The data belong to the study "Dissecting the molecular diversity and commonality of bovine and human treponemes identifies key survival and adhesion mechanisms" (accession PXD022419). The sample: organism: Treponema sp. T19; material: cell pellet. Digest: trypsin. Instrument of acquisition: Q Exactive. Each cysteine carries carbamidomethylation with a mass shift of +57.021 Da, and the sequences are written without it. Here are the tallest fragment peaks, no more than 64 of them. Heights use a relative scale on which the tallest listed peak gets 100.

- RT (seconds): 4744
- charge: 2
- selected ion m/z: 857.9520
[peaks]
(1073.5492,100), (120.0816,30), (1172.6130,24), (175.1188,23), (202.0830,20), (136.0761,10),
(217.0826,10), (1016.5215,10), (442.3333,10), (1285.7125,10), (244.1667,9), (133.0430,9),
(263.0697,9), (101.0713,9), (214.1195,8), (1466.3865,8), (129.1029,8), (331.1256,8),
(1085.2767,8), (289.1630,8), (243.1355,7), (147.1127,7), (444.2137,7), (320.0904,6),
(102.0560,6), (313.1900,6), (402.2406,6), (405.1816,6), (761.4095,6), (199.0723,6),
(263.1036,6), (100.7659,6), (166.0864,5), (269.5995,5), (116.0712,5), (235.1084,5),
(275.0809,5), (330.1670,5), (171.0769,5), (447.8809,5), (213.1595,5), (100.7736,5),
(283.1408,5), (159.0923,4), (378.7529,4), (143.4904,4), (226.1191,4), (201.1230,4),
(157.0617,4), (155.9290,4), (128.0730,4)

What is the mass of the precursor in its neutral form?
First m/z − 1.00728, then × 2: 1713.889 Da.

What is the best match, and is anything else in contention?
{"VNSELVGNLCNLINR": "99%"}

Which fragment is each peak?
| m/z | ion |
|---|---|
| 175.1188 | y1 |
| 289.1630 | y2 |
| 402.2406 | y3 |
| 1016.5215 | y8 |
| 1073.5492 | y9 |
| 1172.6130 | y10 |
| 1285.7125 | y11 |
| 214.1195 | b2 |
| 283.1408 | b3-H2O |
| 330.1670 | internal-SEL |
| 331.1256 | internal-NSE |
| 102.0560 | imm(E) |
| 133.0430 | imm(C(cam)) |

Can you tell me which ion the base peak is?
The peak at m/z 1073.5492 is the ion y9, which here means the last 9 residues (GNLCNLINR), charge 1+.